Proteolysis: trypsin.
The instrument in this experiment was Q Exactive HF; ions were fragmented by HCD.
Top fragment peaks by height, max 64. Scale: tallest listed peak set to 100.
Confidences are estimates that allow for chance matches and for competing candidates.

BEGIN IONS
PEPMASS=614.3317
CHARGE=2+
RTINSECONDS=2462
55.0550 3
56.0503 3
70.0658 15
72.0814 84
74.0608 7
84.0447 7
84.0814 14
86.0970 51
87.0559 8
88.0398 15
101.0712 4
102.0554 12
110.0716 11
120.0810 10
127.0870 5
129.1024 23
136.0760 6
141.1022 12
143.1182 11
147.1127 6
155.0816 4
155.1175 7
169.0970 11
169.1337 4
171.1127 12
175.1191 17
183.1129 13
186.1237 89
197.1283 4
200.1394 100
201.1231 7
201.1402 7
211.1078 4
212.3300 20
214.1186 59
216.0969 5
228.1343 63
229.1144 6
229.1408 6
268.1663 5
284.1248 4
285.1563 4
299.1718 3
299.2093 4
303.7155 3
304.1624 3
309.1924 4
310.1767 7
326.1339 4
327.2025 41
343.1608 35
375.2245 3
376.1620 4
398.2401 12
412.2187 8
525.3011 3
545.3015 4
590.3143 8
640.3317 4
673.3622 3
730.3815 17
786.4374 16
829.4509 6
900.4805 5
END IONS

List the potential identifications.
* NVEVPVSQLDK (0.99)

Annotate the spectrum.
- 70.0658: imm P
- 72.0814: imm V
- 84.0447: imm E-H2O
- 84.0814: imm K-NH3
- 86.0970: imm L/I
- 87.0559: a1
- 88.0398: imm D
- 101.0712: imm Q
- 102.0554: imm E
- 129.1024: y1-H2O
- 147.1127: y1
- 186.1237: a2
- 214.1186: b2
- 326.1339: b3-NH3
- 343.1608: b3
- 375.2245: y3
- 412.2187: int PVSQ
- 525.3011: int PVSQL
- 590.3143: y5
- 640.3317: int PVSQLD
- 786.4374: y7
Probably co-isolated: NLVAVGQQIER, 2+, precursor 613.85. Ions: y1 175.1191, b2 228.1343, y2 304.1624, b3 327.2025, b4 398.2401, y4 545.3015, y5 673.3622, y6 730.3815, y7 829.4509